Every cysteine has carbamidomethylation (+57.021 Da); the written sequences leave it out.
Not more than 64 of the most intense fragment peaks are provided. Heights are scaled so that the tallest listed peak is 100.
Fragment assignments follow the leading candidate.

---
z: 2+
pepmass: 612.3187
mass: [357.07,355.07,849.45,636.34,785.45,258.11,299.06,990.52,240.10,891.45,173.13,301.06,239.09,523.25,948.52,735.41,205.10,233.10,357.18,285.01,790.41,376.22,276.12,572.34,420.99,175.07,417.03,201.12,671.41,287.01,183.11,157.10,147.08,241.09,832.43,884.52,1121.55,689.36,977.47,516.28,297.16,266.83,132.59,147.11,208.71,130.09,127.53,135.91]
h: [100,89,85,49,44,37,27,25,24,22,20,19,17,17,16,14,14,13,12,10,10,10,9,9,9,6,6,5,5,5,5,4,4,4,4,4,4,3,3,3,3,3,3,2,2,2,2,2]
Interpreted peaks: 147.11 -> y1+ +K | 376.22 -> y3+ +QT | 523.25 -> y4+ +M(ox) | 636.34 -> y5+ +L | 735.41 -> y6+ +V | 849.45 -> y7+ +N | 948.52 -> y8+ +V | 175.07 -> b2+ +SS | 276.12 -> b3+ +T | 130.09 -> y1-NH3+ | 572.34 -> y5-CH4SO+ | 671.41 -> y6-CH4SO+ | 785.45 -> y7-CH4SO+ | 832.43 -> y7-NH3+ | 884.52 -> y8-CH4SO+ | 516.28 -> y9-H2O++ | 258.11 -> b3-H2O+ | 357.18 -> b4-H2O+ | 147.08 -> a2+
Best match: SSTVNVLM(ox)QTK (prob. 0.99)
Modified residues: oxidation on M8; Elemental formula: C50H90N14O19S; Precursor error: +0.1 ppm; Matched intensity: 42%; Bond coverage: 8 of 10

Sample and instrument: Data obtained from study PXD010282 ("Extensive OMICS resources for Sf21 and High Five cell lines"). Species listed for the study: Spodoptera frugiperda and Trichoplusia ni. Sample conditions: strain: High Five; material: cells; extract: tryptic peptides, high pH reversed-phase prefractionated; method: MaxQuant Andromeda peak list, HCD FTMS. Peptides were generated by digestion with trypsin. Charge deconvolution was applied to those fragments whose charge was readable.